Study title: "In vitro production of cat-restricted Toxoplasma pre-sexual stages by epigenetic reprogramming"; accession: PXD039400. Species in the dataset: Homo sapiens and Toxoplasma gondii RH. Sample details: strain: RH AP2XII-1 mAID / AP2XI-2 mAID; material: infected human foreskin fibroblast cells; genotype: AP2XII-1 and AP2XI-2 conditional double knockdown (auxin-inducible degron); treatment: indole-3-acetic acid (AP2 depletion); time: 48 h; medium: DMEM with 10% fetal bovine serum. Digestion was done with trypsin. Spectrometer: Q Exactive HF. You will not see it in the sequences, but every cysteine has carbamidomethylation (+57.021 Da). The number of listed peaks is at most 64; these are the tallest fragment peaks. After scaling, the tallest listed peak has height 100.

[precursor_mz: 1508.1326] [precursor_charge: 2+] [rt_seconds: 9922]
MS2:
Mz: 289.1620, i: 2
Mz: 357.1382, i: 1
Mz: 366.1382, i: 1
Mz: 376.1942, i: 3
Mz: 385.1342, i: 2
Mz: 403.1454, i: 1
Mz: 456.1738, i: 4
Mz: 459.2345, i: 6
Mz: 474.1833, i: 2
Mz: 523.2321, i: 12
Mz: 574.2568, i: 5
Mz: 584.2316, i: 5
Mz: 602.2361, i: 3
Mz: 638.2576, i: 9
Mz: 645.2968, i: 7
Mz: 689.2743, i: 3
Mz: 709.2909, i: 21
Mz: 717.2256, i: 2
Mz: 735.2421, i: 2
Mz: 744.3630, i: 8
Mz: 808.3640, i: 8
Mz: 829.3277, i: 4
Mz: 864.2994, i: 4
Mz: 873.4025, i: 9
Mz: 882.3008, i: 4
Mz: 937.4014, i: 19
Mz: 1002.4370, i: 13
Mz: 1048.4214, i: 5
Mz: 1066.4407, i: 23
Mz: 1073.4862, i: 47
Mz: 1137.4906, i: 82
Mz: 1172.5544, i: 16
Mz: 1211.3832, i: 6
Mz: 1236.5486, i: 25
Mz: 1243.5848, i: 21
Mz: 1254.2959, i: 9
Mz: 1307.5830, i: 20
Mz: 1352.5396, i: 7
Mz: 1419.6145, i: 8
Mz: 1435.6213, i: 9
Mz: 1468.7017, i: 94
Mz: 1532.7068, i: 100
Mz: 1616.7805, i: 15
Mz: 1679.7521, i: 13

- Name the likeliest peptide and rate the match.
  {"GDTEAQSGTGDDSDFPQAVAEEVADM(ox)SGGR": 0.99}

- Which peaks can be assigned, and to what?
  289.1620 [y(3)], 376.1942 [y(4)], 385.1342 [b(4)-H2O], 403.1454 [b(4)], 456.1738 [b(5)-H2O], 459.2345 [y(5)-CH4SO], 474.1833 [b(5)], 523.2321 [y(5)], 574.2568 [y(6)-CH4SO], 584.2316 [b(6)-H2O], 602.2361 [b(6)], 638.2576 [y(6)], 645.2968 [y(7)-CH4SO], 689.2743 [b(7)], 709.2909 [y(7)], 744.3630 [y(8)-CH4SO], 808.3640 [y(8)], 829.3277 [b(9)-H2O], 873.4025 [y(9)-CH4SO], 937.4014 [y(9)], 1048.4214 [y(10)-H2O], 1066.4407 [y(10)], 1073.4862 [y(11)-CH4SO], 1137.4906 [y(11)], 1172.5544 [y(12)-CH4SO], 1236.5486 [y(12)], 1243.5848 [y(13)-CH4SO], 1307.5830 [y(13)], 1435.6213 [y(14)], 1468.7017 [y(15)-CH4SO], 1532.7068 [y(15)], 1679.7521 [y(16)]